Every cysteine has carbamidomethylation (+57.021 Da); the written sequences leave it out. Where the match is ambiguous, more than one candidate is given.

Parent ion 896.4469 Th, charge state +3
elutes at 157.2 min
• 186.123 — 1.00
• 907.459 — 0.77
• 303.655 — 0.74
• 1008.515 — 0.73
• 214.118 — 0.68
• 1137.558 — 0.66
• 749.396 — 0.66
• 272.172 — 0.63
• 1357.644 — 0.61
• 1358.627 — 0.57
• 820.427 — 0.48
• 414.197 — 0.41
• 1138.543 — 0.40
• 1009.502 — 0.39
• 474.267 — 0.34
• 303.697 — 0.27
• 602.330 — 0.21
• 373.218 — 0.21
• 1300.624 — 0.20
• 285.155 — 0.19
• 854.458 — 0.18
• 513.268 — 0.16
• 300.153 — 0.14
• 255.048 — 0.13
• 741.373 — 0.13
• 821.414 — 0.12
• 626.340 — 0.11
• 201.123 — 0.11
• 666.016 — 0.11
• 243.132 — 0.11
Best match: NVAEVLDILESFGYETSAFQTTPR [99%]
PTMs: none; Chemical formula: C120H183N29O41; Error: +2.3 ppm; Matched intensity: 75%; Taxon: Streptococcus mutans; Observed mass: 2686.319 Da
Annotation: y2 (272.172), y3 (373.218), y4 (474.267), y5 (602.330), y6 (749.396), y7 (820.427), y8 (907.459), y9 (1008.515), y10 (1137.558), y11 (1300.624), y12 (1357.644), b2 (214.118), b3 (285.155), b4 (414.197), b5 (513.268), b6 (626.340), b7 (741.373), b8 (854.458), a2 (186.123), int. LE (243.132), int. VAE (300.153)

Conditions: This sample is of Streptococcus mutans serotype C origin. Bligh and Dyer protein extraction, trypsin/Lys-C digestion, nanoLC on C18 with a 260 min gradient, Q Exactive HF Orbitrap, label-free, data-dependent acquisition. Cleavage enzyme: trypsin. Analysis was carried out on Q Exactive HF.